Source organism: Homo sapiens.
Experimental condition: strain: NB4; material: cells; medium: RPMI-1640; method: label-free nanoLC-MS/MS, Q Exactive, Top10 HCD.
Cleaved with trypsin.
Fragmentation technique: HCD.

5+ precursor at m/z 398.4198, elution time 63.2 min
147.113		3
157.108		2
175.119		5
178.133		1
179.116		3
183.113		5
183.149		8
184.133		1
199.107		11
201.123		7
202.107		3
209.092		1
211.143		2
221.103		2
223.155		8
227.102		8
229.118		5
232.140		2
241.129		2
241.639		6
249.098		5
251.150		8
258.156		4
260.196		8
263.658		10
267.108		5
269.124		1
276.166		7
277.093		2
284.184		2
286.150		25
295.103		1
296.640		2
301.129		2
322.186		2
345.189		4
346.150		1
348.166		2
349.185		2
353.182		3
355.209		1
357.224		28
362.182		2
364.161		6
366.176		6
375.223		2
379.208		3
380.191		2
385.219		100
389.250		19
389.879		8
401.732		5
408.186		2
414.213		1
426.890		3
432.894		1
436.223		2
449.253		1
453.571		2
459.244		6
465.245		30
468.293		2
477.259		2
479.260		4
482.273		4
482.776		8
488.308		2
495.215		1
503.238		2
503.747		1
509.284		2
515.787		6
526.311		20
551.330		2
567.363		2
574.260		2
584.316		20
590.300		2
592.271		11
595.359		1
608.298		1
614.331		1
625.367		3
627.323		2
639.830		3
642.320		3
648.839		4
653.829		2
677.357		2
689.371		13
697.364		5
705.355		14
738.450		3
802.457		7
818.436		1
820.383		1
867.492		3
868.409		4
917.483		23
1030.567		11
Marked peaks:
y1-H2O: 157.11
y1: 175.12
int PI-CO: 183.15
int PE-CO: 199.11
int EV-CO: 201.12
int PE-H2O: 209.09
int PI: 211.14
int HI-CO: 223.16
int PE: 227.10
int EV: 229.12
b4++: 241.64
int EH-H2O: 249.10
int HI: 251.15
a2: 258.16
y4++: 263.66
int EH: 267.11
b2-NH3: 269.12
y2: 276.17
b2: 286.15
int YH: 301.13
y5++: 345.19
int PEH-H2O: 346.15
a3: 357.22
int EHI-H2O: 362.18
int PEH: 364.16
int HID: 366.18
int EHI: 380.19
b3: 385.22
y3: 389.25
y9+++: 389.88
y6++: 401.73
int IYH: 414.21
y10+++: 432.89
y7++: 459.24
y11+++: 465.25
int HIDI: 479.26
b4: 482.27
int EHID: 495.22
y4-NH3: 509.28
y8++: 515.79
y4: 526.31
a5: 567.36
y9++: 584.32
int PEHID: 592.27
b5: 595.36
y10-H2O++: 639.83
y10++: 648.84
y5: 689.37
y11++: 697.36
int PEHIDI: 705.36
y6: 802.46
y7: 917.48
y8: 1030.57
Leading candidate: REVPIPEHIDIYHLTR
Certainty: 99%
Theoretical neutral mass: 1987.0639 Da
Precursor mass error: -0.7 ppm
Explained intensity: 82%
Bonds covered: 14 of 15
Protein match: ATP-binding cassette sub-family F member 2 (ABCF2, Q9UG63)
Location: 134-149